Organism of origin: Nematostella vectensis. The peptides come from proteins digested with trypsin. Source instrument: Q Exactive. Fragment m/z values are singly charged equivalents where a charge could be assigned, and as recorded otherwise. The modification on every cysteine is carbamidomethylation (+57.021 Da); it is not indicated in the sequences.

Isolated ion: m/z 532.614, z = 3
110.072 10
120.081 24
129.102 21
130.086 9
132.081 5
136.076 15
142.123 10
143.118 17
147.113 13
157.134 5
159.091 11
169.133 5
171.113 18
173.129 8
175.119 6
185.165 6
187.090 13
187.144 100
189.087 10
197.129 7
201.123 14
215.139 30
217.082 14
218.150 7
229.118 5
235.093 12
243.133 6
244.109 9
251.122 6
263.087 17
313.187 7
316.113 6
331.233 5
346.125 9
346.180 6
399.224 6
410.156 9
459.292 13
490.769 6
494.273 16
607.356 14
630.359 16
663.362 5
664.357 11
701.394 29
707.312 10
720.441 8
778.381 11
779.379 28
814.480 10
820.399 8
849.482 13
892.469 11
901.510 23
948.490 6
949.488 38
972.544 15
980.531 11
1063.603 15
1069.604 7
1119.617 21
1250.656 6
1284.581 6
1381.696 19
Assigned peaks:
  147.11 y1
  459.29 y4
  630.36 y6
  701.39 y7
  814.48 y8
  901.51 y9
  972.54 y10
  1119.62 y11
  1250.66 y12
  1381.70 y13
  215.14 b2
  346.18 b3
  129.10 y1-H2O
  130.09 y1-NH3
  197.13 b2-H2O
  187.14 a2
  173.13 internal SI-CO
  201.12 internal SI
  235.09 internal MM-CO
  263.09 internal MM
  313.19 internal PSK
  410.16 internal MMF
  120.08 imm. F
Hits:
1. TIMMFASIAGNPSKK (confidence 99%)
Modified residues: none | Elemental formula: C70H118N18O20S2 | Calculated mass: 1594.8211 Da | Bonds covered: 10 of 14 | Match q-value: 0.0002 | Protein match: LDLR chaperone MESD (NEMVEDRAFT_v1g194639, A7SXU8) | Location: 25-39